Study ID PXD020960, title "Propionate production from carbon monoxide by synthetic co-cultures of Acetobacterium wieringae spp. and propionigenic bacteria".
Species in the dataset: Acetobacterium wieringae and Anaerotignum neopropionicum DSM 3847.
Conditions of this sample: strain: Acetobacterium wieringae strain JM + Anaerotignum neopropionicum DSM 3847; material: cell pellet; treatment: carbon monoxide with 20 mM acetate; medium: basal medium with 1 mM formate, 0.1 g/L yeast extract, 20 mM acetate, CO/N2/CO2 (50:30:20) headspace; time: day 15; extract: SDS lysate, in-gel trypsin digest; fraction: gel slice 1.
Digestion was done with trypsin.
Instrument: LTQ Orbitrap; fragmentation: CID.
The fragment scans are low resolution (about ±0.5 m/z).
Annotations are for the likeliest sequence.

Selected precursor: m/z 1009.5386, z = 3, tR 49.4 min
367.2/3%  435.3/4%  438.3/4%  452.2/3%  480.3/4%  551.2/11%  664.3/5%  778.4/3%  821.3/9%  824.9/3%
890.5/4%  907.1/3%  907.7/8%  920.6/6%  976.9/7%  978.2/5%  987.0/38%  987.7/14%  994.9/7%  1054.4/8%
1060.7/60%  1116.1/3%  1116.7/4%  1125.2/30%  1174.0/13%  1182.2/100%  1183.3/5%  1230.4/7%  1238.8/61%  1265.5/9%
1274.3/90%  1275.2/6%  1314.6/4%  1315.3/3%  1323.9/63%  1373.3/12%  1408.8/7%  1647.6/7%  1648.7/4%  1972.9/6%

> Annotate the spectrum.
y6 821.3, y14 1647.6, y14 2+ 824.9, y17 1972.9, y17 2+ 987.0, y18 2+ 1060.7, y19 2+ 1125.2, y20 2+ 1182.2, y21 2+ 1238.8, y22 2+ 1274.3, y23 2+ 1323.9, y24 2+ 1373.3, y25 2+ 1408.8, b5 480.3, b6 551.2, b7 664.3, b8 778.4, b10 1054.4, y19-H2O 2+ 1116.1, y20-NH3 2+ 1174.0, y23-H2O 2+ 1314.6, b9-NH3 890.5, a5 452.2, y22-NH3 2+ or y22-H2O 2+ 1265.5, y14 M+1 1648.7

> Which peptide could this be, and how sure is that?
LPAVVAINEFPLDTEAELALVKEEC[Carbamidomethyl]QK
Match probability: 90%

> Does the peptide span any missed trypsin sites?
1 missed: after K22.